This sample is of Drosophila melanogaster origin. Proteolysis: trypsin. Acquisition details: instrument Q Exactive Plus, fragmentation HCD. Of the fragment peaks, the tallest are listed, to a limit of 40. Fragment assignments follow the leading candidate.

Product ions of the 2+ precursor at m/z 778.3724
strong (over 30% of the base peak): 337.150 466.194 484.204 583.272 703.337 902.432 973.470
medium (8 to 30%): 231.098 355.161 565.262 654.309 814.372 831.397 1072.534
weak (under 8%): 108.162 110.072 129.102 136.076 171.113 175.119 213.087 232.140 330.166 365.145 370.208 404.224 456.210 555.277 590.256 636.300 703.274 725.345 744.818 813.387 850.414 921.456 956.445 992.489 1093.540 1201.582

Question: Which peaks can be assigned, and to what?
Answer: {"171.113": "VA internal", "175.119": "y1", "213.087": "TE-18 internal", "231.098": "TE internal", "232.140": "y2", "330.166": "TEV internal", "337.150": "b4-18", "355.161": "b4", "370.208": "VAAQ internal", "404.224": "y4", "456.210": "a5", "466.194": "b5-18", "484.204": "b5", "555.277": "a6", "565.262": "b6-18", "583.272": "b6", "636.300": "b7-18", "654.309": "b7", "703.337": "y7", "725.345": "b8", "813.387": "y8-18", "814.372": "y8-17", "831.397": "y8", "902.432": "y9", "956.445": "y10-17", "973.470": "y10", "1072.534": "y11", "1201.582": "y12"}

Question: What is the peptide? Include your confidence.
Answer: (-17.03)-QAATEVAAQPSDATGR [very high, 99%]